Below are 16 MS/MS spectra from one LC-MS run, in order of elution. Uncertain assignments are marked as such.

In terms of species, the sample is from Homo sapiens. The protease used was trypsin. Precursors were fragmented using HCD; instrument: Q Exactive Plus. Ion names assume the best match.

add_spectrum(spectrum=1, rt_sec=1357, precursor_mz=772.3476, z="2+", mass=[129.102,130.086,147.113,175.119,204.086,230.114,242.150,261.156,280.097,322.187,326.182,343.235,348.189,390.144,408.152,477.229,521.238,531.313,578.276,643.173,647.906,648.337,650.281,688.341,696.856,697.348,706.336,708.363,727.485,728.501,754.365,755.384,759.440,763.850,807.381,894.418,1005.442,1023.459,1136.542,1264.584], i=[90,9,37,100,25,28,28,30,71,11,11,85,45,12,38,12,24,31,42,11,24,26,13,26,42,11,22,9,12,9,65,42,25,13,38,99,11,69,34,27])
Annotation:
  147.113 y1 +K
  261.156 y2 +N
  348.189 y3 +S
  477.229 y4 +E
  578.276 y5 +T
  706.336 y6 +Q
  807.381 y7 +T
  894.418 y8 +S
  1023.459 y9 +E
  1136.542 y10 +L
  1264.584 y11 +Q
  696.856 y12++ +K
  280.097 b2 +C[+47.9847]K
  408.152 b3 +Q
  521.238 b4 +L
  650.281 b5 +E
  129.102 y1-H2O
  130.086 y1-NH3
  1005.442 y9-H2O
  688.341 y12-NH3++
  390.144 b3-H2O
  230.114 internal TQ
  242.150 internal QL
Shortlist:
1) C[+47.9847]KQLESTQTESNK - 0.90
Error: -1.6 ppm

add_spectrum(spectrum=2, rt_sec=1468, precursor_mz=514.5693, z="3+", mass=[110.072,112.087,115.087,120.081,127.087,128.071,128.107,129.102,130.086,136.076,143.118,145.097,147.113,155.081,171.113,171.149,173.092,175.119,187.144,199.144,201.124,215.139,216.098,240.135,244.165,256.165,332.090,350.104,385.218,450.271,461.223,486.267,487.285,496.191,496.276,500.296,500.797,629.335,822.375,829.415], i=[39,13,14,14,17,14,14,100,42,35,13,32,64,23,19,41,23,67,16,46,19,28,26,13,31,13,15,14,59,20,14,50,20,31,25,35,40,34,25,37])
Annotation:
  147.113 y1 +K
  822.375 y7
  461.223 y8++ +V
  173.092 b2 +AT
  129.102 y1-H2O
  130.086 y1-NH3
  155.081 b2-H2O
  145.097 a2
Shortlist:
1) ATEGM[+31.9898]VVADKNC[+57.0215]SK - 0.40

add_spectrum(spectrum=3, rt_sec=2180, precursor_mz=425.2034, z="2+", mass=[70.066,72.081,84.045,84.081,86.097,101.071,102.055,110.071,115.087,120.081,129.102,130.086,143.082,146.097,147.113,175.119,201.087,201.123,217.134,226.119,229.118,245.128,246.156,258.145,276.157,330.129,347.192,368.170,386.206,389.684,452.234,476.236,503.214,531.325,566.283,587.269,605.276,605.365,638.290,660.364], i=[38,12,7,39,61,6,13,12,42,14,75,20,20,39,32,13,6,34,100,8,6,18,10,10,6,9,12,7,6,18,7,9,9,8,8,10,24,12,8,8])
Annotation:
  147.113 y1 +K
  276.157 y2 +E
  347.192 y3 +A
  476.236 y4 +E
  605.276 y5 +E
  245.128 b2 +[+26.0157]-AF
  503.214 b4 +EE
  129.102 y1-H2O
  130.086 y1-NH3
  258.145 y2-H2O
  587.269 y5-H2O
  70.066 a1
  217.134 a2
  330.129 internal EEA
  84.045 imm E-H2O
  84.081 imm K-NH3
  102.055 imm E
  120.081 imm F
Shortlist:
1) [+26.0157]-AFEEAEK - 0.75

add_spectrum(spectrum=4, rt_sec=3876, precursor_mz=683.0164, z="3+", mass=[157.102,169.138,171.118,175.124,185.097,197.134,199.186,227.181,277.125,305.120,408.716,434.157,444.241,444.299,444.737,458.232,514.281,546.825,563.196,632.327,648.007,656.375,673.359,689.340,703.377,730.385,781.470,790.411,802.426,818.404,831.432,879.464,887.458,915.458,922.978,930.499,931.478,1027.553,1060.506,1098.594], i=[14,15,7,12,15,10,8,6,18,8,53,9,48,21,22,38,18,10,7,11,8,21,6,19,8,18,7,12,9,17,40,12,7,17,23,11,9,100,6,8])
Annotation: -
Shortlist: no reliable match

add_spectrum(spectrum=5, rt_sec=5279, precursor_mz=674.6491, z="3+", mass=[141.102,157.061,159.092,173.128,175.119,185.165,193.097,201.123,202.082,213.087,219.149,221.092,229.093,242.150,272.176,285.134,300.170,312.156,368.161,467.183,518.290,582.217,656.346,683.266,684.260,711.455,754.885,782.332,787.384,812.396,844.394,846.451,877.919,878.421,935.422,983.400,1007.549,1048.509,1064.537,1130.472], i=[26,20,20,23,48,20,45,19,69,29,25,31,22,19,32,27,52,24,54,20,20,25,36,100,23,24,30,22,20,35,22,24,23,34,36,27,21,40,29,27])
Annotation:
  175.119 y1 +R
  467.183 y3 +EM[+31.9898]
  582.217 y4 +D
  683.266 y5 +T
  782.332 y6 +V
  983.400 y8 +SN
  1130.472 y9 +F
  221.092 b2 +GY
  368.161 b3 +F
  193.097 a2
Shortlist:
1) GYFVQPTVFSNVTDEM[+31.9898]R - 0.85
Error: +2.7 ppm

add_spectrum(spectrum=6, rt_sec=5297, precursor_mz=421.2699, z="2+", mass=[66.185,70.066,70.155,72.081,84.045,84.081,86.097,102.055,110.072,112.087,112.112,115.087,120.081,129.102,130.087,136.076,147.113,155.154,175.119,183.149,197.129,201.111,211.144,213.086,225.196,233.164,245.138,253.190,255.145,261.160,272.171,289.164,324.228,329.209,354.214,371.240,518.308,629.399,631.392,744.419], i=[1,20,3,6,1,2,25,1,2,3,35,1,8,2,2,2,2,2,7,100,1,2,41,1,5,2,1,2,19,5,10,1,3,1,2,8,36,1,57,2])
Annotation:
  175.119 y1 +R
  272.171 y2 +P
  371.240 y3 +V
  518.308 y4 +F
  631.392 y5 +L
  211.144 b2 +[+26.0157]-AL
  324.228 b3 +L
  255.145 y2-NH3
  354.214 y3-NH3
  183.149 a2
  197.129 internal VP
  233.164 internal LF-CO
  261.160 internal LF
  70.066 imm P
  72.081 imm V
  86.097 imm L/I
  112.087 imm R-NH3
  120.081 imm F
Shortlist:
1) [+26.0157]-ALLFVPR - 0.85
Error: +3.7 ppm

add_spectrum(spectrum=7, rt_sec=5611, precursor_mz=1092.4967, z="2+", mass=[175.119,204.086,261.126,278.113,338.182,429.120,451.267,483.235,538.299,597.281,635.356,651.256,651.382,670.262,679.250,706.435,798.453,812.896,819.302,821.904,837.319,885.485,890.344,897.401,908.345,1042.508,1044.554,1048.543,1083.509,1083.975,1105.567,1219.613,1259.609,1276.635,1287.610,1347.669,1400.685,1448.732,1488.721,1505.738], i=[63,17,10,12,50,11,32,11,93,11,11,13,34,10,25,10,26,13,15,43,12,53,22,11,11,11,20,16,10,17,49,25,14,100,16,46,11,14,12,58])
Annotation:
  175.119 y1 +R
  338.182 y2 +Y
  451.267 y3 +L
  538.299 y4 +S
  651.382 y5 +L
  798.453 y6 +F
  885.485 y7 +S
  1048.543 y8 +Y
  1105.567 y9 +G
  1219.613 y10 +N
  1276.635 y11 +G
  1347.669 y12 +A
  1505.738 y14 +GT
  821.904 y15++ +H
  897.401 y16++ +C[+47.9847]
  278.113 b3 +GYG
  679.250 b6 +IC[+47.9847]H
  837.319 b8 +GT
  1259.609 y11-NH3
  1488.721 y14-NH3
  812.896 y15-H2O++
  819.302 b8-H2O
  890.344 b9-H2O
  651.256 a6
  1083.975 parent-NH3++
Shortlist:
1) GYGIC[+47.9847]HGTAGNGYSFLSLYR - 0.90
Error: +2.1 ppm

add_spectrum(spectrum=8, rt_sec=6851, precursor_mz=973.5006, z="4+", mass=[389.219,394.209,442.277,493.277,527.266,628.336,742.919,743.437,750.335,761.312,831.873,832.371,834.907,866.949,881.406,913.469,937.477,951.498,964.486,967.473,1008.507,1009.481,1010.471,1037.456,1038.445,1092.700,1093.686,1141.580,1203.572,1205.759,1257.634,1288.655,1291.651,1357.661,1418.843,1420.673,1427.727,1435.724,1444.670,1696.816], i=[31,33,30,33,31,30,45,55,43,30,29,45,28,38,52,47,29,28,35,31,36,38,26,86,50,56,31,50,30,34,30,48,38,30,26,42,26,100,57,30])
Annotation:
  742.919 y12++
  951.498 y24+++
  761.312 b7
  1037.456 b9 +YI
  750.335 b13++
  831.873 b14++ +Y
  881.406 b15++ +V
  832.371 b14++ 13C
Shortlist:
1) TRDDSADYIPHDIYVIGTQEDPLSEKEWLEILK at M+2 - 0.40
2) TRDDSADYIPHDIYVIGTQ[+0.9840]EDPLSEKEWLEILK at M+1 - 0.15

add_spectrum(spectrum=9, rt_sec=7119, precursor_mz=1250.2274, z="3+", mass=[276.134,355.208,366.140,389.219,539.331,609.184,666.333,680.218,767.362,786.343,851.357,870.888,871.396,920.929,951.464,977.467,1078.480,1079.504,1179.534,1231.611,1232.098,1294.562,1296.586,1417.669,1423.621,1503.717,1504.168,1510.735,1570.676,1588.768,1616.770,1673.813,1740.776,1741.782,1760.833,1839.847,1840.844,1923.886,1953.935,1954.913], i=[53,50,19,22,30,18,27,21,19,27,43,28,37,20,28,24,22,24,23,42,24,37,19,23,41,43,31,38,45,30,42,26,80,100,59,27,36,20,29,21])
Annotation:
  1503.717 y13
  276.134 b4-H2O++
Shortlist:
1) M[+15.9949]HQRFLDGKDGDFDYSTVDDNPDFDNLDIVAR at M+2 - 0.35
2) M[+15.9949]HQ[+0.9840]RFLDGKDGDFDYSTVDDNPDFDNLDIVAR at M+1 - 0.10

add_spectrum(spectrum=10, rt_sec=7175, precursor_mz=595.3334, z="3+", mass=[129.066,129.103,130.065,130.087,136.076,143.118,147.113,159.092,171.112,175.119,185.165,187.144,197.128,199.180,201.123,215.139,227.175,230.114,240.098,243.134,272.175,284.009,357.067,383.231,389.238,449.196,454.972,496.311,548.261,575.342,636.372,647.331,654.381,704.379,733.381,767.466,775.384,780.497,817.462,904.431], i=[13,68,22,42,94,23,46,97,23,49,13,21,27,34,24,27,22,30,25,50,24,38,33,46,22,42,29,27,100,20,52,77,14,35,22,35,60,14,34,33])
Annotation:
  175.119 y1 +R
  449.196 y3 +NC[+57.0215]
  548.261 y4 +V
  647.331 y5 +V
  775.384 y6 +Q
  904.431 y7 +E
  383.231 b3 +[+42.0106]-QIV
  496.311 b4 +L
  654.381 b6 +TG
  767.466 b7 +I
  636.372 b6-H2O
Shortlist:
1) [+42.0106]-QIVLTGILEQVVNC[+57.0215]R - 0.85
Error: +6.8 ppm

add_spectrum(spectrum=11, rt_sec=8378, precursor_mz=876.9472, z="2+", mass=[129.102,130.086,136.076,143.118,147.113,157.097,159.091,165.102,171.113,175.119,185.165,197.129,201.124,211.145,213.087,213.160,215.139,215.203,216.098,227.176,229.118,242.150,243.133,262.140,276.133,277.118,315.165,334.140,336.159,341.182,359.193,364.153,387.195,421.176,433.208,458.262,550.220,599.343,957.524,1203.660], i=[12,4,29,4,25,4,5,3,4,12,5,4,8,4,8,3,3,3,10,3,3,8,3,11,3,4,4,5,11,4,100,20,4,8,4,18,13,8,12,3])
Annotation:
  147.113 y1 +K
  262.140 y2 +D
  359.193 y3 +P
  458.262 y4 +V
  957.524 y9
  1203.660 y11 +FV
  364.153 b3 +C[+47.9847]LV
  421.176 b4 +G
  550.220 b5 +E
  129.102 y1-H2O
  130.086 y1-NH3
  341.182 y3-H2O
  336.159 a3
  157.097 internal VG
  185.165 internal LV-CO
  197.129 internal VP
  213.087 internal PD
  213.160 internal LV
  227.176 internal LL
  277.118 internal EF
  334.140 internal GEF
  433.208 internal VGEF
Shortlist:
1) C[+47.9847]LVGEFVSDALLVPDK - 0.85
Error: +8.4 ppm

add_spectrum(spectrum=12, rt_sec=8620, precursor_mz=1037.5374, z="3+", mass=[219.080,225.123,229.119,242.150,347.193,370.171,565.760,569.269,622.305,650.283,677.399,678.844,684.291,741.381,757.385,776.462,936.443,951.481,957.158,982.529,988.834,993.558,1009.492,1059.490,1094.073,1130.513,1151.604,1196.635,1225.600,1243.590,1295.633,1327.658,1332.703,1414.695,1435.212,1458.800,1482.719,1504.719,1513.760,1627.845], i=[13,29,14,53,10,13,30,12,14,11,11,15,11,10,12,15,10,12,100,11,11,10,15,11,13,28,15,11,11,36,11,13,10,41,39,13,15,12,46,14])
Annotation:
  741.381 y6
  982.529 y8 +IQ
  1196.635 y10 +DV
  1327.658 y11 +M
  1414.695 y12 +S
  1513.760 y13 +V
  757.385 y13++
  1435.212 y26++
  242.150 b2 +IQ
  1482.719 b27++
  225.123 b2-NH3
  370.171 internal QPGS
  569.269 internal PGSQQA
Shortlist:
1) IQPGSQQADFLDALIVSMDVIQH[+57.0215]ETIGK - 0.35

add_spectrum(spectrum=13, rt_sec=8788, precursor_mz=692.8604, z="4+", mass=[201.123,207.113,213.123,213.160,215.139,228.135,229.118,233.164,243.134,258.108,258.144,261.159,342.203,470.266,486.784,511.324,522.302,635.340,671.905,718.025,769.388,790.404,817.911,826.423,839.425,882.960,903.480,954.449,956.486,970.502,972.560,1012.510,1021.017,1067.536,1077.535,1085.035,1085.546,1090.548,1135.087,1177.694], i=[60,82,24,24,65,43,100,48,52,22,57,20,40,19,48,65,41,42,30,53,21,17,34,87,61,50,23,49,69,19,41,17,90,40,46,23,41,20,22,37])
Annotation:
  635.340 y6
  839.425 y8 +GF
  954.449 y9 +D
  1067.536 y10 +L
  769.388 y14++
  826.423 y15++ +N
  882.960 y16++ +L
  956.486 y17++ +F
  1021.017 y18++ +E
  1085.035 y19++ +Q
  258.144 b3 +SAV
  817.911 y15-NH3++
  1012.510 y18-NH3++
  342.203 internal VEL
  1085.546 y19++ 13C
Shortlist:
1) SAVELVQEFLNDLNKLDGFGDSTKK at M+1 - 0.75
2) SAVELVQ[+0.9840]EFLNDLNKLDGFGDSTKK - 0.10

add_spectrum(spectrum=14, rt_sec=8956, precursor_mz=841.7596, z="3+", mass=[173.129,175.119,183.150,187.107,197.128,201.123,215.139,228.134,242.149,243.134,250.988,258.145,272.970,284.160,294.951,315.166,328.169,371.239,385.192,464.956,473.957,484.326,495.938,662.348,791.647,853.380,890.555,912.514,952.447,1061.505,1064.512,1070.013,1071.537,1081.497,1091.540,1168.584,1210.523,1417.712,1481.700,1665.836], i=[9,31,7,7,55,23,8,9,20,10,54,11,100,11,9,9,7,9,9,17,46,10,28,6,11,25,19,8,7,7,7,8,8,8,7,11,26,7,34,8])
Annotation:
  175.119 y1 +R
  853.380 y6
  952.447 y7 +V
  1081.497 y8 +E
  1210.523 y9 +E
  1481.700 y12 +GTI
  1665.836 y14 +AL
  1070.013 y19++
  187.107 b2 +SV
  284.160 b3 +P
  1061.505 y19-NH3++
  242.149 internal ALG
  258.145 internal SVA
  328.169 internal PVM
  385.192 internal PVMG
Shortlist:
1) SVPVMGVSVALGTIEEVC[+57.0215]SFFHR at M+2 - 0.90

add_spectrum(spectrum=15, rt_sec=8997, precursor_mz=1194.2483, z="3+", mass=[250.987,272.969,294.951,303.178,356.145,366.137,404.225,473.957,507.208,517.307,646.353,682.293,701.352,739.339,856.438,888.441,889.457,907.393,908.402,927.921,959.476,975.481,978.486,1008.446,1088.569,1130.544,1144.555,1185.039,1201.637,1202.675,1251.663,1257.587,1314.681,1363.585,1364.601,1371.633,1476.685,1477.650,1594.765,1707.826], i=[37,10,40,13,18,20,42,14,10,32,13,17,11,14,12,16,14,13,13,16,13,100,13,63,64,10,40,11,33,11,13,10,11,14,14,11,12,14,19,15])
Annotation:
  303.178 y2 +QR
  404.225 y3 +T
  517.307 y4 +L
  646.353 y5 +E
  888.441 y7 +NQ
  975.481 y8 +S
  1088.569 y9 +L
  1201.637 y10 +L
  1594.765 y13 +DDY
  1707.826 y14 +I
  978.486 y16++ +TF
  356.145 b5++
  907.393 b7 +PV
  1008.446 b8 +T
  1363.585 b11 +PEE
  682.293 b11++
  1476.685 b12 +I
  927.921 b15-NH3++
  507.208 internal IDDY
  908.402 b7 13C
Shortlist:
1) DRYM[+15.9949]EPVTPEEIFTFIDDYLLSNQELTQR at M+2 - 0.99

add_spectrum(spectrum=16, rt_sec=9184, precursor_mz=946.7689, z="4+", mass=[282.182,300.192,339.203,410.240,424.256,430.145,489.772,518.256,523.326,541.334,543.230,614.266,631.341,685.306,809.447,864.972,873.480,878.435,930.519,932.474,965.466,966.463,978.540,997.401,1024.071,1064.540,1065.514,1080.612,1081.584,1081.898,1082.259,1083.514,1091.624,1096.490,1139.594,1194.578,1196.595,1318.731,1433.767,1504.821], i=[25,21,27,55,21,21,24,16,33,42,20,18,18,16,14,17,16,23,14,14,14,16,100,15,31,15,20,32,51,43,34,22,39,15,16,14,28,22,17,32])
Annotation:
  518.256 y4
  631.341 y5 +L
  978.540 y8 +PHL
  489.772 y8++
  1318.731 y11 +QVL
  1433.767 y12 +D
  1504.821 y13 +A
  809.447 y14++ +L
  873.480 y15++ +Q
  1024.071 y18++ +STI
  1080.612 y19++ +I
  1081.584 y30+++
  300.192 b3 +LSV
  541.334 b6 +VAA
  1091.624 b12
  864.972 y15-NH3++
  282.182 b3-H2O
  523.326 b6-H2O
  339.203 internal VAAP
Shortlist:
1) LSVVAAPPVGSIGEC[+57.0215]SVISTIQLADQVLPHLLEVDR at M+1 - 0.90